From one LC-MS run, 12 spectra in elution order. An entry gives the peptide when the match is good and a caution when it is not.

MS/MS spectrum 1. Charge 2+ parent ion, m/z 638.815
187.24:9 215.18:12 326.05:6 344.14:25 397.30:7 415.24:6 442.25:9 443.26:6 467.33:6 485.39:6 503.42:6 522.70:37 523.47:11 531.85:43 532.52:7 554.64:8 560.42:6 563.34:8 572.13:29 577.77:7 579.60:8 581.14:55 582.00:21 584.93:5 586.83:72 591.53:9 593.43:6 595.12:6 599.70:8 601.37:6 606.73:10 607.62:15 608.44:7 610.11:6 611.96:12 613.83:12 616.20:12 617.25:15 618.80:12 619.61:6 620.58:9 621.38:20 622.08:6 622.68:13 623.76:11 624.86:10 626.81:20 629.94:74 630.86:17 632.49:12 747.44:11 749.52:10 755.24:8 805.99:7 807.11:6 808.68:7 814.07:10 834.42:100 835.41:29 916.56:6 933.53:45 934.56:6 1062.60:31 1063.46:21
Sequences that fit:
#1 N[Deamidated]VEVSDEEVKK | high, 98%
Modifications: deamidation on N1; Chemical formula: C53H89N13O23; Taxon: Eubacterium limosum; Residues the ladder does not order: E8-K11
Ions assigned:
187.24 9 a2
215.18 12 b2
326.05 6 b3-18
344.14 25 b3
397.30 7 ?
415.24 6 a4
442.25 9 ?
443.26 6 b4
467.33 6 y8(2+)
485.39 6 y4-18
503.42 6 y4
522.70 37 ?
523.47 11 ?
531.85 43 y9(2+)
532.52 7 ?
554.64 8 ?
560.42 6 ?
563.34 8 ?
572.13 29 ?
577.77 7 ?
579.60 8 ?
581.14 55 y10(2+)
582.00 21 ?
584.93 5 ?
586.83 72 ?
591.53 9 ?
593.43 6 ?
595.12 6 ?
599.70 8 ?
601.37 6 ?
606.73 10 ?
607.62 15 ?
608.44 7 ?
610.11 6 ?
611.96 12 ?
613.83 12 ?
616.20 12 ?
617.25 15 ?
618.80 12 ?
619.61 6 ?
620.58 9 ?
621.38 20 ?
622.08 6 ?
622.68 13 ?
623.76 11 ?
624.86 10 ?
626.81 20 ?
629.94 74 prec-18(2+)
630.86 17 ?
632.49 12 y5
747.44 11 y6
749.52 10 ?
755.24 8 ?
805.99 7 ?
807.11 6 ?
808.68 7 ?
814.07 10 ?
834.42 100 y7
835.41 29 y7+i
916.56 6 y8-17
933.53 45 y8
934.56 6 y8+i
1062.60 31 y9
1063.46 21 y9+i

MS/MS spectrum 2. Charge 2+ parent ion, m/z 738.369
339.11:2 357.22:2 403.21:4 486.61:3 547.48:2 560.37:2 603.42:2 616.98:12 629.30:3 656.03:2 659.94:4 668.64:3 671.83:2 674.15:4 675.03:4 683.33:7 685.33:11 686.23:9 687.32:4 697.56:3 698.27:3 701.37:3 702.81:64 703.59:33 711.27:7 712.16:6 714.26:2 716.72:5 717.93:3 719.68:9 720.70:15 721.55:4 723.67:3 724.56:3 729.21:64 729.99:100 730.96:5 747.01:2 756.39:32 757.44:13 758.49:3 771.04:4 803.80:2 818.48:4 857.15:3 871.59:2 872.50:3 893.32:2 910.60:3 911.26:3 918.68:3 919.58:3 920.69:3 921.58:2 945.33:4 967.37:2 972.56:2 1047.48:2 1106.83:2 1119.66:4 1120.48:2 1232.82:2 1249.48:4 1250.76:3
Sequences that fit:
#1 QN[Deamidated]IFTDPQKPMR | medium, 70%
#2 Q[Deamidated]NIFTDPQKPMR | very low, 30%
Positional isomers that this scan does not fully resolve.
Ions assigned, taking the likeliest candidate:
339.11 2 b3-18
357.22 2 b3
403.21 4 y3
486.61 3 ?
547.48 2 ?
560.37 2 ?
603.42 2 ?
616.98 12 y10(2+)
629.30 3 ?
656.03 2 ?
659.94 4 ?
668.64 3 ?
671.83 2 ?
674.15 4 ?
675.03 4 ?
683.33 7 ?
685.33 11 ?
686.23 9 ?
687.32 4 ?
697.56 3 ?
698.27 3 ?
701.37 3 ?
702.81 64 ?
703.59 33 ?
711.27 7 ?
712.16 6 ?
714.26 2 ?
716.72 5 ?
717.93 3 ?
719.68 9 ?
720.70 15 ?
721.55 4 ?
723.67 3 ?
724.56 3 ?
729.21 64 prec-18(2+)
729.99 100 ?
730.96 5 ?
747.01 2 ?
756.39 32 y6
757.44 13 y6+i
758.49 3 ?
771.04 4 ?
803.80 2 ?
818.48 4 ?
857.15 3 ?
871.59 2 y7
872.50 3 ?
893.32 2 ?
910.60 3 ?
911.26 3 ?
918.68 3 ?
919.58 3 ?
920.69 3 ?
921.58 2 ?
945.33 4 b8
967.37 2 ?
972.56 2 y8
1047.48 2 ?
1106.83 2 ?
1119.66 4 y9
1120.48 2 y9+i
1232.82 2 ?
1249.48 4 ?
1250.76 3 ?

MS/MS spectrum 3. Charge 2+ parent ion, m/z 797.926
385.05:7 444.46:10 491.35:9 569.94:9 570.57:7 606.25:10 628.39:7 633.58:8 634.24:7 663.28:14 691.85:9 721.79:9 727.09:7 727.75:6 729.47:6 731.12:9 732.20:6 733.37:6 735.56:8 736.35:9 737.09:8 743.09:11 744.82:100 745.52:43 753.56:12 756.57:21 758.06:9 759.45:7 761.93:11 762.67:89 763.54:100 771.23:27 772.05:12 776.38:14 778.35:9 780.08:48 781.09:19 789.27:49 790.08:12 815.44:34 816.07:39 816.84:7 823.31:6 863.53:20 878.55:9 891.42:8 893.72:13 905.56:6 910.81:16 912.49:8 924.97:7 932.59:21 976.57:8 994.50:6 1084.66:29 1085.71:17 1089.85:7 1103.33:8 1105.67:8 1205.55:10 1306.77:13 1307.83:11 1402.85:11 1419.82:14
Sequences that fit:
#1 YKVDIISIGN[Deamidated]GTASR | medium, 80%
#2 anything else | very low, 20%
Ions assigned:
385.05 7 ?
444.46 10 ?
491.35 9 y5
569.94 9 ?
570.57 7 ?
606.25 10 y6
628.39 7 ?
633.58 8 ?
634.24 7 ?
663.28 14 y7
691.85 9 ?
721.79 9 ?
727.09 7 ?
727.75 6 ?
729.47 6 ?
731.12 9 ?
732.20 6 ?
733.37 6 ?
735.56 8 ?
736.35 9 ?
737.09 8 ?
743.09 11 ?
744.82 100 ?
745.52 43 ?
753.56 12 ?
756.57 21 ?
758.06 9 ?
759.45 7 y8-17
761.93 11 ?
762.67 89 ?
763.54 100 ?
771.23 27 ?
772.05 12 ?
776.38 14 y8
778.35 9 ?
780.08 48 ?
781.09 19 ?
789.27 49 prec-18(2+)
790.08 12 ?
815.44 34 ?
816.07 39 ?
816.84 7 ?
823.31 6 ?
863.53 20 y9
878.55 9 ?
891.42 8 ?
893.72 13 ?
905.56 6 ?
910.81 16 ?
912.49 8 ?
924.97 7 ?
932.59 21 b8
976.57 8 y10
994.50 6 ?
1084.66 29 ?
1085.71 17 ?
1089.85 7 y11
1103.33 8 ?
1105.67 8 ?
1205.55 10 ?
1306.77 13 ?
1307.83 11 ?
1402.85 11 b14-18
1419.82 14 ?

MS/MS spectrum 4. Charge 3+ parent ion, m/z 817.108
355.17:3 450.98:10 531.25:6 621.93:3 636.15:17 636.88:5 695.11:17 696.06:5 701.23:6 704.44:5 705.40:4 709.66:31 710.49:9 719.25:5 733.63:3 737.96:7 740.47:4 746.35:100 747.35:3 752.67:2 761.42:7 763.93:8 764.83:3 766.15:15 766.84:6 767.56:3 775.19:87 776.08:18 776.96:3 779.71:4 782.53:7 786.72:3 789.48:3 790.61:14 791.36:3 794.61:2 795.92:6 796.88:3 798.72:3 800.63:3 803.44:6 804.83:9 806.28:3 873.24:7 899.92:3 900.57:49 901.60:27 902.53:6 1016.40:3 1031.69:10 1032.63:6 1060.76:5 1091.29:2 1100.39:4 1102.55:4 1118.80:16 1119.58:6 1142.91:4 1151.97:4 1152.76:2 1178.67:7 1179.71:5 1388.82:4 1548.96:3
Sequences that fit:
#1 IHTSHGVINTPIFMPVGTQATVK with an M+1 precursor | fairly high, 85%
#2 anything else | very low, 15%
Modifications: none; Chemical formula: C110H178N30O31S; Taxon: Eubacterium limosum; Residues the ladder does not order: I1-T10, P11-I12, G17-K23
Ions assigned:
355.17 3 ?
450.98 10 y9(2+)
531.25 6 ?
621.93 3 ?
636.15 17 b12(2+)
636.88 5 ?
695.11 17 y13(2+)
696.06 5 ?
701.23 6 ?
704.44 5 y7
705.40 4 ?
709.66 31 b13(2+)
710.49 9 ?
719.25 5 ?
733.63 3 ?
737.96 7 ?
740.47 4 ?
746.35 100 ?
747.35 3 ?
752.67 2 ?
761.42 7 ?
763.93 8 ?
764.83 3 ?
766.15 15 b14-18(2+)
766.84 6 ?
767.56 3 ?
775.19 87 b14(2+)
776.08 18 ?
776.96 3 ?
779.71 4 ?
782.53 7 ?
786.72 3 ?
789.48 3 ?
790.61 14 ?
791.36 3 ?
794.61 2 ?
795.92 6 ?
796.88 3 ?
798.72 3 ?
800.63 3 ?
803.44 6 y8
804.83 9 ?
806.28 3 ?
873.24 7 b16(2+)
899.92 3 ?
900.57 49 y9
901.60 27 ?
902.53 6 ?
1016.40 3 ?
1031.69 10 y10
1032.63 6 y10+i
1060.76 5 b10
1091.29 2 ?
1100.39 4 ?
1102.55 4 ?
1118.80 16 ?
1119.58 6 ?
1142.91 4 ?
1151.97 4 ?
1152.76 2 ?
1178.67 7 y11
1179.71 5 y11+i
1388.82 4 y13
1548.96 3 b14

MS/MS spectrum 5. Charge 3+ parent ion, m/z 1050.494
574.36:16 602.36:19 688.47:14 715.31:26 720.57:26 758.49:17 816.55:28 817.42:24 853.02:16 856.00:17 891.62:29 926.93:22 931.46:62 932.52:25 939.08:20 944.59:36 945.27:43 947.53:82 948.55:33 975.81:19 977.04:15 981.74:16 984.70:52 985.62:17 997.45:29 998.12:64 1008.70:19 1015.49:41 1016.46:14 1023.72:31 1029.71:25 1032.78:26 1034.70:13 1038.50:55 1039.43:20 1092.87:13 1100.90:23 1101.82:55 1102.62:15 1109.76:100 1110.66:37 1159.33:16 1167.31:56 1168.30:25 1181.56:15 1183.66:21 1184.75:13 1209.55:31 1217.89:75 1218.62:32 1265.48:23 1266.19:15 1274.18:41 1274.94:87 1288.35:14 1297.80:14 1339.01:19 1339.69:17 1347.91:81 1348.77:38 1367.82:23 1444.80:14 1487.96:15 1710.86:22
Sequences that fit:
#1 STEHFLTDIHGEHEAFNHVMQNASGAIR with an M+1 precursor | high, 99%
Modifications: none; Chemical formula: C135H202N42O44S; Taxon: Eubacterium limosum; Residues the ladder does not order: S1-E3, T7-D8, I9-H10, G11-E12, H13-E14, H18-V19, M20-Q21, A23-I27
Ions assigned:
574.36 16 y6
602.36 19 b5
688.47 14 y7
715.31 26 b6
720.57 26 ?
758.49 17 y14(2+)
816.55 28 y8 or b7
817.42 24 ?
853.02 16 b15(2+)
856.00 17 ?
891.62 29 y16(2+)
926.93 22 ?
931.46 62 b8
932.52 25 b8+i
939.08 20 ?
944.59 36 y25(3+)
945.27 43 ?
947.53 82 y9
948.55 33 y9+i
975.81 19 ?
977.04 15 ?
981.74 16 ?
984.70 52 y18(2+)
985.62 17 ?
997.45 29 ?
998.12 64 ?
1008.70 19 ?
1015.49 41 ?
1016.46 14 ?
1023.72 31 ?
1029.71 25 ?
1032.78 26 ?
1034.70 13 ?
1038.50 55 ?
1039.43 20 ?
1092.87 13 ?
1100.90 23 ?
1101.82 55 b19(2+)
1102.62 15 ?
1109.76 100 y20(2+)
1110.66 37 ?
1159.33 16 ?
1167.31 56 y21(2+) or b20(2+)
1168.30 25 ?
1181.56 15 b10
1183.66 21 y11
1184.75 13 y11+i
1209.55 31 ?
1217.89 75 y22(2+)
1218.62 32 ?
1265.48 23 ?
1266.19 15 ?
1274.18 41 y23(2+)
1274.94 87 ?
1288.35 14 b22(2+)
1297.80 14 y12
1339.01 19 ?
1339.69 17 ?
1347.91 81 y24(2+)
1348.77 38 ?
1367.82 23 ?
1444.80 14 y13
1487.96 15 b27(2+)
1710.86 22 ?

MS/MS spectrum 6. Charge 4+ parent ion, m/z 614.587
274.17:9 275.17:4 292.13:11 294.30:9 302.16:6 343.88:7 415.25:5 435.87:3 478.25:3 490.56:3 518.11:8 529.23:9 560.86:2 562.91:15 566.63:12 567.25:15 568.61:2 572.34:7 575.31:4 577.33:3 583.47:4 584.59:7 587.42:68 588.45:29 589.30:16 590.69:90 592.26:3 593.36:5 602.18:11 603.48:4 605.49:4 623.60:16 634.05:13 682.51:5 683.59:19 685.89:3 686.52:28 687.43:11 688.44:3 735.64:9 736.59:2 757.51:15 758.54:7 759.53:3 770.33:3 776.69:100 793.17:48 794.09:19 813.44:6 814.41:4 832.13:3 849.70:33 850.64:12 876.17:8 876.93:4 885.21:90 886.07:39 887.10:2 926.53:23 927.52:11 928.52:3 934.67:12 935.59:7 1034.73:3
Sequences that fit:
#1 SGKPSIYIC[Carbamidomethyl]HGGLVDLAVPIMVK with an M+1 precursor | fairly high, 90%
Modifications: carbamidomethylation on C9; Chemical formula: C111H184N28O30S2; Residues the ladder does not order: S1-H10, G11-L13, P19-K23
Ions assigned:
274.17 9 ?
275.17 4 ?
292.13 11 ?
294.30 9 y5(2+)
302.16 6 ?
343.88 7 ?
415.25 5 ?
435.87 3 ?
478.25 3 ?
490.56 3 ?
518.11 8 ?
529.23 9 b15(3+)
560.86 2 ?
562.91 15 ?
566.63 12 ?
567.25 15 ?
568.61 2 ?
572.34 7 b10(2+)
575.31 4 ?
577.33 3 ?
583.47 4 ?
584.59 7 ?
587.42 68 y5
588.45 29 y5+i
589.30 16 ?
590.69 90 b17(3+) or y11-18(2+)
592.26 3 ?
593.36 5 ?
602.18 11 ?
603.48 4 ?
605.49 4 ?
623.60 16 ?
634.05 13 ?
682.51 5 ?
683.59 19 ?
685.89 3 b13(2+)
686.52 28 y6
687.43 11 y6+i
688.44 3 ?
735.64 9 b14(2+)
736.59 2 ?
757.51 15 y7
758.54 7 y7+i
759.53 3 ?
770.33 3 ?
776.69 100 ?
793.17 48 b15(2+)
794.09 19 ?
813.44 6 ?
814.41 4 ?
832.13 3 ?
849.70 33 b16(2+)
850.64 12 ?
876.17 8 b17-18(2+)
876.93 4 ?
885.21 90 b17(2+)
886.07 39 ?
887.10 2 ?
926.53 23 ?
927.52 11 ?
928.52 3 ?
934.67 12 b18(2+)
935.59 7 ?
1034.73 3 ?

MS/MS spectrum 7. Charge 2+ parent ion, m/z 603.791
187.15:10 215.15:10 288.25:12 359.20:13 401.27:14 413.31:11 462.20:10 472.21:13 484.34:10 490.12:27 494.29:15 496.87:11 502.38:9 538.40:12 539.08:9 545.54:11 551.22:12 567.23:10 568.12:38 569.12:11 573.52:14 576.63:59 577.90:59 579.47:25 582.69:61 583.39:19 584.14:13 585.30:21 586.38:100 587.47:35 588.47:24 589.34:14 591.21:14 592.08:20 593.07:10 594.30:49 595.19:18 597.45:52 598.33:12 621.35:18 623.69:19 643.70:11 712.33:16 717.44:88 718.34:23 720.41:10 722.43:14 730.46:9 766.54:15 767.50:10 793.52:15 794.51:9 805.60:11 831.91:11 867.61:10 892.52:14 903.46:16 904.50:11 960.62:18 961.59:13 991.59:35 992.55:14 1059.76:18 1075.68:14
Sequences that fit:
#1 MN[Deamidated]GWMGQLIR | high, 98%
Modifications: deamidation on N2; Chemical formula: C52H83N15O14S2; Residues the ladder does not order: G6-Q7, I9-R10
Ions assigned:
187.15 10 ?
215.15 10 ?
288.25 12 y2
359.20 13 y6(2+)
401.27 14 y3
413.31 11 ?
462.20 10 a4
472.21 13 b4-18
484.34 10 ?
490.12 27 b4
494.29 15 ?
496.87 11 ?
502.38 9 ?
538.40 12 y9(2+)
539.08 9 ?
545.54 11 ?
551.22 12 ?
567.23 10 ?
568.12 38 ?
569.12 11 ?
573.52 14 ?
576.63 59 ?
577.90 59 ?
579.47 25 ?
582.69 61 ?
583.39 19 ?
584.14 13 ?
585.30 21 ?
586.38 100 y5
587.47 35 y5+i
588.47 24 ?
589.34 14 ?
591.21 14 ?
592.08 20 ?
593.07 10 ?
594.30 49 prec-18(2+)
595.19 18 ?
597.45 52 ?
598.33 12 ?
621.35 18 b5
623.69 19 ?
643.70 11 ?
712.33 16 ?
717.44 88 y6
718.34 23 y6+i
720.41 10 ?
722.43 14 ?
730.46 9 ?
766.54 15 ?
767.50 10 ?
793.52 15 ?
794.51 9 ?
805.60 11 ?
831.91 11 ?
867.61 10 ?
892.52 14 ?
903.46 16 y7
904.50 11 y7+i
960.62 18 y8
961.59 13 y8+i
991.59 35 ?
992.55 14 ?
1059.76 18 ?
1075.68 14 y9

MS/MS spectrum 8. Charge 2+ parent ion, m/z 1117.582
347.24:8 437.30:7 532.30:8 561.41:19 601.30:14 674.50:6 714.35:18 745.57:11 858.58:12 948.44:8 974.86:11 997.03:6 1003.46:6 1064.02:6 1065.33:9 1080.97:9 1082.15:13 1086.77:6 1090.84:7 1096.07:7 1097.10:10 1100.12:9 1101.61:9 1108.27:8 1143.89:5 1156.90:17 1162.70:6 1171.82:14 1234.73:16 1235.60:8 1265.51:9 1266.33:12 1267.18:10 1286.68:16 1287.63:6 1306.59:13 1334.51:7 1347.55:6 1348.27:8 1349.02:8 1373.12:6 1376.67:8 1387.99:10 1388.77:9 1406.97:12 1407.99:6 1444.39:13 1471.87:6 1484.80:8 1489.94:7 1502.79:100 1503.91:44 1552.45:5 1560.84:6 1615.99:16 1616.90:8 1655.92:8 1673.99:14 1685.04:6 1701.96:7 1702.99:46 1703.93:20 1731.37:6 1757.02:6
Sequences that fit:
#1 GVDFISIN[Deamidated]TDNQALALTLAEK | fairly high, 95%
Modifications: deamidation on N8; Chemical formula: C98H160N24O35; Taxon: Eubacterium limosum; Residues the ladder does not order: G1-I5, N11-A13, T17-L18, A19-K21
Ions assigned:
347.24 8 y3
437.30 7 ?
532.30 8 b5
561.41 19 y5
601.30 14 b6-18
674.50 6 y6
714.35 18 b7-18
745.57 11 y7
858.58 12 y8
948.44 8 b9
974.86 11 ?
997.03 6 ?
1003.46 6 ?
1064.02 6 ?
1065.33 9 ?
1080.97 9 ?
1082.15 13 ?
1086.77 6 ?
1090.84 7 ?
1096.07 7 ?
1097.10 10 ?
1100.12 9 ?
1101.61 9 ?
1108.27 8 ?
1143.89 5 ?
1156.90 17 ?
1162.70 6 ?
1171.82 14 y11
1234.73 16 ?
1235.60 8 ?
1265.51 9 ?
1266.33 12 ?
1267.18 10 ?
1286.68 16 y12
1287.63 6 ?
1306.59 13 ?
1334.51 7 ?
1347.55 6 ?
1348.27 8 ?
1349.02 8 ?
1373.12 6 ?
1376.67 8 b13
1387.99 10 y13
1388.77 9 ?
1406.97 12 ?
1407.99 6 ?
1444.39 13 ?
1471.87 6 b14-18
1484.80 8 y14-18
1489.94 7 b14
1502.79 100 y14
1503.91 44 y14+i
1552.45 5 ?
1560.84 6 b15
1615.99 16 y15
1616.90 8 y15+i
1655.92 8 b16-18
1673.99 14 b16
1685.04 6 y16-18
1701.96 7 ?
1702.99 46 y16
1703.93 20 y16+i
1731.37 6 ?
1757.02 6 b17-18

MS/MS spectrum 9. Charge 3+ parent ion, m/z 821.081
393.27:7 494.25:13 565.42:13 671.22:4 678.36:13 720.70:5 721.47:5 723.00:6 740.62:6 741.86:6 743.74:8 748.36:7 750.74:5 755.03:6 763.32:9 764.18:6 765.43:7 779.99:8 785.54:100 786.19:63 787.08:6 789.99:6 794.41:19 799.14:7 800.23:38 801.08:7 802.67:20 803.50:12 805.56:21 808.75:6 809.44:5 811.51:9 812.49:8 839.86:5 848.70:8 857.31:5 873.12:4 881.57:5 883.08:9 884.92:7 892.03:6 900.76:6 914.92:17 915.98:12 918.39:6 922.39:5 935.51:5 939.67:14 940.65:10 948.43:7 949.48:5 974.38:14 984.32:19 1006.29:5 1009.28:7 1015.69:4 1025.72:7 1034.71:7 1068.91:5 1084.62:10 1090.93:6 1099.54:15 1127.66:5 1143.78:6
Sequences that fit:
#1 M[Oxidation]C[Carbamidomethyl]PIETPEGPNIGLIGSLATFAR with an M+1 precursor | fairly high, 90%
Modifications: oxidation on M1 and carbamidomethylation on C2; Chemical formula: C107H174N28O34S2; Taxon: Eubacterium limosum; Residues the ladder does not order: M1-E8, G9-L14, I15-G16, F21-R23
Ions assigned:
393.27 7 y3
494.25 13 y4
565.42 13 y5
671.22 4 ?
678.36 13 y6
720.70 5 ?
721.47 5 ?
723.00 6 ?
740.62 6 ?
741.86 6 ?
743.74 8 ?
748.36 7 ?
750.74 5 ?
755.03 6 ?
763.32 9 b14(2+)
764.18 6 ?
765.43 7 y7
779.99 8 ?
785.54 100 ?
786.19 63 ?
787.08 6 ?
789.99 6 ?
794.41 19 ?
799.14 7 ?
800.23 38 ?
801.08 7 ?
802.67 20 ?
803.50 12 ?
805.56 21 ?
808.75 6 ?
809.44 5 ?
811.51 9 ?
812.49 8 ?
839.86 5 ?
848.70 8 ?
857.31 5 ?
873.12 4 ?
881.57 5 ?
883.08 9 b17-18(2+)
884.92 7 ?
892.03 6 ?
900.76 6 ?
914.92 17 ?
915.98 12 ?
918.39 6 ?
922.39 5 ?
935.51 5 y9
939.67 14 b18-18(2+)
940.65 10 ?
948.43 7 ?
949.48 5 ?
974.38 14 b8
984.32 19 b19(2+)
1006.29 5 ?
1009.28 7 ?
1015.69 4 ?
1025.72 7 ?
1034.71 7 ?
1068.91 5 ?
1084.62 10 ?
1090.93 6 ?
1099.54 15 ?
1127.66 5 ?
1143.78 6 ?

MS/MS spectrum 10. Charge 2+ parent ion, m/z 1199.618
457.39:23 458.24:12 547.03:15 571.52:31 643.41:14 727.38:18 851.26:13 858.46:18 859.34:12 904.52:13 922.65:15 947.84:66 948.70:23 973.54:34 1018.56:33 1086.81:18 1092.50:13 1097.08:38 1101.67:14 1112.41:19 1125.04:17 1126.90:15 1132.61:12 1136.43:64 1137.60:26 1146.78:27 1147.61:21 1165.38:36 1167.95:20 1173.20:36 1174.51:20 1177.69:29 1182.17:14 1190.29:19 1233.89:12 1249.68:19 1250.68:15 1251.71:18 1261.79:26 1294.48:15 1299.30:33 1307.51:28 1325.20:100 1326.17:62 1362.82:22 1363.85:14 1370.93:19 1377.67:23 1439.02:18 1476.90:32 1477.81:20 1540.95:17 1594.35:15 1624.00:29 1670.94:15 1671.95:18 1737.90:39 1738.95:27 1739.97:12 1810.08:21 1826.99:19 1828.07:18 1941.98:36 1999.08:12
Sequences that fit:
#1 LLGYNVNFNLLYDMGVNPNVK with an M+1 precursor | fairly high, 85%
#2 LLGYN[Deamidated]VNFNLLYDMGVNPNVK | very low, 10%
Deamidation and a 13C precursor both add about 1 Da.
Modifications: none; Chemical formula: C110H169N27O31S; Residues the ladder does not order: L1-V6, G15-V16, P18-K21
Ions assigned, taking the likeliest candidate:
457.39 23 y4
458.24 12 ?
547.03 15 ?
571.52 31 y5
643.41 14 b6-17
727.38 18 y7
851.26 13 ?
858.46 18 y8
859.34 12 y8+i
904.52 13 b8-17
922.65 15 ?
947.84 66 ?
948.70 23 ?
973.54 34 y9
1018.56 33 b9-17
1086.81 18 ?
1092.50 13 ?
1097.08 38 ?
1101.67 14 ?
1112.41 19 ?
1125.04 17 ?
1126.90 15 ?
1132.61 12 ?
1136.43 64 y10
1137.60 26 y10+i
1146.78 27 ?
1147.61 21 ?
1165.38 36 ?
1167.95 20 ?
1173.20 36 ?
1174.51 20 ?
1177.69 29 ?
1182.17 14 ?
1190.29 19 prec-18(2+)
1233.89 12 ?
1249.68 19 y11
1250.68 15 y11+i
1251.71 18 ?
1261.79 26 b11
1294.48 15 ?
1299.30 33 ?
1307.51 28 ?
1325.20 100 ?
1326.17 62 ?
1362.82 22 y12
1363.85 14 y12+i
1370.93 19 ?
1377.67 23 ?
1439.02 18 ?
1476.90 32 y13
1477.81 20 y13+i
1540.95 17 ?
1594.35 15 ?
1624.00 29 y14
1670.94 15 b14
1671.95 18 b14+i
1737.90 39 y15
1738.95 27 y15+i
1739.97 12 ?
1810.08 21 b16-17
1826.99 19 b16
1828.07 18 b16+i
1941.98 36 ?
1999.08 12 ?

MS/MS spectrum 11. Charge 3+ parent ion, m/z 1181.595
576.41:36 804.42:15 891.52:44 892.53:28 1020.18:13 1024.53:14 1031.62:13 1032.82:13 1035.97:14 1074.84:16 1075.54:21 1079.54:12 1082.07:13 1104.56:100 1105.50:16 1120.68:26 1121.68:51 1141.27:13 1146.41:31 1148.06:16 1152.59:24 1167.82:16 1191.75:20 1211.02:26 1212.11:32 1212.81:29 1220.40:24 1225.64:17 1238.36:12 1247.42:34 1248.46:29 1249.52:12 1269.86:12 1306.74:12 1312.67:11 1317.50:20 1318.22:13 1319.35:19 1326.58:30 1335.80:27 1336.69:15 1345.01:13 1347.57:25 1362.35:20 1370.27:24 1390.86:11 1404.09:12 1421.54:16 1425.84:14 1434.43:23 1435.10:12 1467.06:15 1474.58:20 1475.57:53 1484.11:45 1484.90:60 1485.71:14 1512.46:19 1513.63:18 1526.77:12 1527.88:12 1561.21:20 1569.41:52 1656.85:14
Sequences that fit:
#1 GITVHDLISLAAGSPLN[Deamidated]QVEAC[Carbamidomethyl]QYLSEVGLC[Carbamidomethyl]AR | low, 45%
#2 GITVHDLISLAAGSPLNQVEAC[Carbamidomethyl]Q[Deamidated]YLSEVGLC[Carbamidomethyl]AR | very low, 30%
#3 GITVHDLISLAAGSPLNQ[Deamidated]VEAC[Carbamidomethyl]QYLSEVGLC[Carbamidomethyl]AR | very low, 20%
Positional isomers that this scan does not fully resolve.
Ions assigned, taking the likeliest candidate:
576.41 36 y5
804.42 15 y7
891.52 44 y8
892.53 28 y8+i
1020.18 13 ?
1024.53 14 ?
1031.62 13 b10-18
1032.82 13 ?
1035.97 14 ?
1074.84 16 ?
1075.54 21 ?
1079.54 12 ?
1082.07 13 ?
1104.56 100 y19(2+)
1105.50 16 ?
1120.68 26 b11
1121.68 51 ?
1141.27 13 ?
1146.41 31 ?
1148.06 16 y20(2+)
1152.59 24 ?
1167.82 16 ?
1191.75 20 b12
1211.02 26 ?
1212.11 32 y22(2+)
1212.81 29 ?
1220.40 24 ?
1225.64 17 ?
1238.36 12 ?
1247.42 34 y23(2+)
1248.46 29 ?
1249.52 12 ?
1269.86 12 ?
1306.74 12 ?
1312.67 11 ?
1317.50 20 ?
1318.22 13 ?
1319.35 19 ?
1326.58 30 ?
1335.80 27 b14
1336.69 15 b14+i
1345.01 13 ?
1347.57 25 y25(2+)
1362.35 20 ?
1370.27 24 b26(2+)
1390.86 11 ?
1404.09 12 ?
1421.54 16 ?
1425.84 14 b27-18(2+)
1434.43 23 ?
1435.10 12 b27(2+)
1467.06 15 ?
1474.58 20 ?
1475.57 53 b28-18(2+)
1484.11 45 b28(2+)
1484.90 60 ?
1485.71 14 ?
1512.46 19 ?
1513.63 18 ?
1526.77 12 y13
1527.88 12 y13+i
1561.21 20 ?
1569.41 52 b30(2+)
1656.85 14 ?

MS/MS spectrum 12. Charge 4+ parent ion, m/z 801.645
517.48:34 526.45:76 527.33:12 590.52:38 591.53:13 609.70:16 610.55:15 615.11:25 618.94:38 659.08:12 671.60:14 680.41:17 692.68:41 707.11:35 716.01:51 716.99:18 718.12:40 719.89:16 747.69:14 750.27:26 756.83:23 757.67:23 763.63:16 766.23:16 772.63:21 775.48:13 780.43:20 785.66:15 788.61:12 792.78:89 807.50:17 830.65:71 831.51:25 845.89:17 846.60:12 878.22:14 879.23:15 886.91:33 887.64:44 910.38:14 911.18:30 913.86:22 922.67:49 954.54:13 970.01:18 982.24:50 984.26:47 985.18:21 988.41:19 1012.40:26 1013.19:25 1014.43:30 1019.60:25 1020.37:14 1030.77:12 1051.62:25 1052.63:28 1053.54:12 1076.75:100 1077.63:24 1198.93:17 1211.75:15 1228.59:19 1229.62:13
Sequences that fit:
#1 ETYALAHELAEMALM[Oxidation]EFGKPFGTQNFLK with an M+1 precursor | high, 98%
Modifications: oxidation on M15; Chemical formula: C146H220N34O43S2; Residues the ladder does not order: E1-A10, T23-K28
Ions assigned:
517.48 34 ?
526.45 76 y9(2+)
527.33 12 ?
590.52 38 y10(2+)
591.53 13 ?
609.70 16 ?
610.55 15 ?
615.11 25 ?
618.94 38 y11(2+)
659.08 12 ?
671.60 14 ?
680.41 17 b12(2+)
692.68 41 ?
707.11 35 ?
716.01 51 b13(2+)
716.99 18 ?
718.12 40 b19(3+)
719.89 16 ?
747.69 14 ?
750.27 26 y6
756.83 23 ?
757.67 23 ?
763.63 16 y20(3+) or b14-18(2+)
766.23 16 ?
772.63 21 b14(2+)
775.48 13 ?
780.43 20 ?
785.66 15 ?
788.61 12 ?
792.78 89 ?
807.50 17 y7
830.65 71 y14(2+)
831.51 25 ?
845.89 17 b15(2+)
846.60 12 ?
878.22 14 ?
879.23 15 ?
886.91 33 y15(2+)
887.64 44 ?
910.38 14 b16(2+)
911.18 30 ?
913.86 22 ?
922.67 49 y16(2+)
954.54 13 y8
970.01 18 ?
982.24 50 ?
984.26 47 b17(2+)
985.18 21 ?
988.41 19 ?
1012.40 26 b18(2+)
1013.19 25 ?
1014.43 30 ?
1019.60 25 ?
1020.37 14 ?
1030.77 12 ?
1051.62 25 y9
1052.63 28 y18(2+)
1053.54 12 ?
1076.75 100 b19(2+)
1077.63 24 ?
1198.93 17 b21(2+)
1211.75 15 ?
1228.59 19 b11
1229.62 13 b11+i

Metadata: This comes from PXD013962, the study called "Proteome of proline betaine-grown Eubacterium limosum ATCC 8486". The biological material was derived from Eubacterium limosum. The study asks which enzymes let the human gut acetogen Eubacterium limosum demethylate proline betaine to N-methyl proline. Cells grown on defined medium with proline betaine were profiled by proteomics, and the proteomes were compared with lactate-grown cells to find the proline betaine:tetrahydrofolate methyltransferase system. Sample details: strain: ATCC 8486; material: cells; medium: defined medium with 50 mM proline betaine; treatment: growth substrate proline betaine. The enzyme used for digestion was trypsin. Which instrument? Orbitrap Fusion. Fragment masses are of low resolution, good to about 0.5 m/z.